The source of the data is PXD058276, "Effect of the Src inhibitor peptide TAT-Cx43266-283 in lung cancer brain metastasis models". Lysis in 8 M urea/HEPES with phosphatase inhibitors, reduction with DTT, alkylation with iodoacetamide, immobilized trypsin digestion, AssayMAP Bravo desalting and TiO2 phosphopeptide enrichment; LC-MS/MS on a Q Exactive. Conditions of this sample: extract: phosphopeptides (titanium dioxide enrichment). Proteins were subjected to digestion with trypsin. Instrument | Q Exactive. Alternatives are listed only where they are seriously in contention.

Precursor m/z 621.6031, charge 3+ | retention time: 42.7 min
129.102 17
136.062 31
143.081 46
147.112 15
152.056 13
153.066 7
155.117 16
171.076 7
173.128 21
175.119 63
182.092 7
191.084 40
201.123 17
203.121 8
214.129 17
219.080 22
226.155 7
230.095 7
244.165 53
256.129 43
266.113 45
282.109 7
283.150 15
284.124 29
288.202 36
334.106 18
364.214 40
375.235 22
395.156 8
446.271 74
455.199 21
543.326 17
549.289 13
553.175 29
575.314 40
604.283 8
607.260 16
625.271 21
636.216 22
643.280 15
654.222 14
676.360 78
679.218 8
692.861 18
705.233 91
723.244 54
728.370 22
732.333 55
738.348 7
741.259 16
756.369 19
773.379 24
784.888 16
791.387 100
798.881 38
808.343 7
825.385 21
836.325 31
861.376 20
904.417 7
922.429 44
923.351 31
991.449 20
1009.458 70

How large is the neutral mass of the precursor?
With 1.00728 as the proton mass, (m/z − 1.00728) × 3 = 1861.787 Da.

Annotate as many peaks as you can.
mz,ion
175.119,y1 +R
288.202,y2 +I
375.235,y3 +S
446.271,y4 +A
575.314,y5 +E
676.360,y6 +T
791.387,y7 +D
922.429,y8 +M
1009.458,y9 +S
214.129,b2 +RG
553.175,b5 +S[+79.9663]GD
654.222,b6 +T
741.259,b7 +S
773.379,y7-H2O
904.417,y8-H2O
991.449,y9-H2O
283.150,b3-H3PO4
455.199,b5-H3PO4
636.216,b6-H2O
643.280,b7-H3PO4
723.244,b7-H2O
756.369,b8-H3PO4
836.325,b8-H2O
173.128,int. SI-CO
191.084,int. SM-CO
201.123,int. SI
219.080,int. SM
334.106,int. SMD

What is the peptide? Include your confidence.
1) RGS[+79.9663]GDTSISMDTEASIR (high, 99%)

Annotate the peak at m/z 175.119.
m/z 175.119: y1, the last residue (R), charge 1+.

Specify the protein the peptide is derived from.
Leucine-rich repeat flightless-interacting protein 1 (Lrrfip1, Q3UZ39), residues 86 to 102.

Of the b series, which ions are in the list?
b2, b5, b6 and b7.